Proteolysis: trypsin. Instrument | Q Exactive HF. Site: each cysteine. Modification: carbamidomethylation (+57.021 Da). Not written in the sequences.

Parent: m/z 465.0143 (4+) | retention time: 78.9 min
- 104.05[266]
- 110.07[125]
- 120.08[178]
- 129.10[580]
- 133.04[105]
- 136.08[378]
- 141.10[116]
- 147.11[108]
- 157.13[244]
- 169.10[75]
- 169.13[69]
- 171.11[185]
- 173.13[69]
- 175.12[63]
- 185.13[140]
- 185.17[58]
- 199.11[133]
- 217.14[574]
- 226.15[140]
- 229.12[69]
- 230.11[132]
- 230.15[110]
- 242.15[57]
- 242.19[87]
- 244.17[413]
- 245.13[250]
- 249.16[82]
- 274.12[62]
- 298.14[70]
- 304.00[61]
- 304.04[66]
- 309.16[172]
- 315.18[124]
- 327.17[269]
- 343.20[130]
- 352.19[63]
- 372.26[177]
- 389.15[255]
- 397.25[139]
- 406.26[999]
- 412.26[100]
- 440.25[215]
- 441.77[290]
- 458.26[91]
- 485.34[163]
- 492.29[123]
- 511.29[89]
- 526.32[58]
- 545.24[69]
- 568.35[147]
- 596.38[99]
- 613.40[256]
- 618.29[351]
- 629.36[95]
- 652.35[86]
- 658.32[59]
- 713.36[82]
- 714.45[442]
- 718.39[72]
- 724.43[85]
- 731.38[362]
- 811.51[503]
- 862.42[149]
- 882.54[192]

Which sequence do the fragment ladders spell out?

The precursor has m/z 465.0143 and charge 4+, which gives a neutral mass of 1856.028 Da.

With water plus a proton (19.018) as the starting point, the y ladder from the C-terminus reads:
y1 147.11: +128.09 = K
y2 244.17: +97.06 = P
y3 372.26: +128.09 = K
y4 485.34: +113.08 = L/I
y5 613.40: +128.06 = Q
y6 714.45: +101.05 = T
y7 811.51: +97.06 = P
y8 882.54: +71.03 = A
Last y ion to whole peptide (MH+): 974.50 = a stretch that the mass alone does not identify

In the b series, reading runs from the N-terminus and begins at a proton (1.007):
b2 230.15: +229.14 = possibly K + T (order not shown)
b4 458.26: +228.11 = possibly D + L/I, or E + V, or M + P (order not shown)
b5 618.29: +160.03 = C(+57.02)
b6 731.38: +113.09 = L/I
b7 862.42: +131.04 = M

Across the two ladders, b 862.42 to the complement of y 882.54: 113.08 = L/I

From these steps alone: [gap 229.14][gap 228.11]CLMLAPTQLKPK. Leu and Ile weigh the same, so both are written L.

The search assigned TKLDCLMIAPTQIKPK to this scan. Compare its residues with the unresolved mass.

TK accounts for the 229.14 gap (calc. 229.143).
LD accounts for the 228.11 gap (calc. 228.111).
The peptide's calculated mass is 1856.026 Da.

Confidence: 99%
Interpreted peaks:
147.11 y1
244.17 y2
372.26 y3
485.34 y4
613.40 y5
714.45 y6
811.51 y7
406.26 y7 2+
882.54 y8
441.77 y8 2+
230.15 b2
458.26 b4
618.29 b5
731.38 b6
862.42 b7
129.10 y1-H2O
226.15 y2-H2O
596.38 y5-NH3
397.25 y7-H2O 2+
440.25 b4-H2O
713.36 b6-H2O
141.10 int AP-CO
157.13 int IA-CO
169.10 int AP
171.11 int PT-CO
185.13 int IA
199.11 int PT
217.14 int LM-CO
229.12 int LD
230.11 int TQ
242.15 int QI
242.19 int KL
245.13 int LM
309.16 int PTQ-H2O
327.17 int PTQ
343.20 int TQI
389.15 int LDC
568.35 int PTQIK
104.05 immonium M
133.04 immonium C(cam)